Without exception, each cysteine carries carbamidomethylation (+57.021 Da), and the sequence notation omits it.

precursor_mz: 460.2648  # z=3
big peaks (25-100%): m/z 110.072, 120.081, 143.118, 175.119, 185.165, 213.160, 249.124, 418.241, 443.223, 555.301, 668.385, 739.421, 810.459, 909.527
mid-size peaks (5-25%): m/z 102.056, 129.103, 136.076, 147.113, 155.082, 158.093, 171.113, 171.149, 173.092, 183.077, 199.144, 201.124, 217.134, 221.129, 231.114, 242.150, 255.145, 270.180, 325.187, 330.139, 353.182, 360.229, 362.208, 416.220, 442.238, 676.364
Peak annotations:
- 175.12: y1
- 418.24: y4
- 555.30: y5
- 668.39: y6
- 739.42: y7
- 810.46: y8
- 909.53: y9
- 158.09: y1-NH3
- 183.08: b2-H2O
- 353.18: b4-H2O
- 102.06: a1
- 173.09: a2
- 143.12: int. GL-CO
- 171.11: int. GL
- 171.15: int. VV-CO
- 185.17: int. LV-CO
- 199.14: int. VV
- 213.16: int. LV
- 242.15: int. AGL
- 270.18: int. GLV
- 110.07: imm(H)
Potential peptides:
#1 EAGLVVAAIHAATR (prob. 99%)
Modified residues: none
Intensity explained: 67%
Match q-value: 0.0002
Protein match: Methionine aminopeptidase (map-1, A0ABY3Z3L7)
Location: 15-28
Protein's organism: Streptomyces rimosus
Residues whose order the peaks leave open: E1-V5, A11-T13

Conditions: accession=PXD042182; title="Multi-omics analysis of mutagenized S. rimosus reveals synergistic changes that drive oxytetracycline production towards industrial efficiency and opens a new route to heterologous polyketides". Organism(s): Streptomyces rimosus subsp. rimosus. Peptides were generated by digestion with trypsin. Recorded on Q Exactive HF. Charge deconvolution was applied to those fragments whose charge was readable.